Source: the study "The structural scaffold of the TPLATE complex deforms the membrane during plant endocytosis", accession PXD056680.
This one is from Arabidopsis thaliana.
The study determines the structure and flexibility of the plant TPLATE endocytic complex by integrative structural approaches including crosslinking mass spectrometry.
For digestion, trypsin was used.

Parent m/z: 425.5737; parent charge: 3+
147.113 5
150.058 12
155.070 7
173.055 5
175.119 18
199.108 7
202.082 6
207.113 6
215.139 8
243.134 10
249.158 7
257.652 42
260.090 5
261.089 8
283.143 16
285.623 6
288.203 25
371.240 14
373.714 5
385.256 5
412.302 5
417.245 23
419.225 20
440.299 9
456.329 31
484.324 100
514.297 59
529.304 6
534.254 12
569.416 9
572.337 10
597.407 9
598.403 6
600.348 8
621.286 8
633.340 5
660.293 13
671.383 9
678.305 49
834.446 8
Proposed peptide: RLTLIGSDGSQK 0.99
Molecular formula: C53H95N17O19
Calculated monoisotopic mass: 1273.6990 Da
Precursor error: +0.2 ppm
Assigned peaks: 147.113 [y1], 419.225 [y4], 534.254 [y5], 621.286 [y6], 678.305 [y7], 371.240 [b3], 484.324 [b4], 597.407 [b5], 660.293 [y7-18], 456.329 [a4], 569.416 [a5], 260.090 [int(GSD)]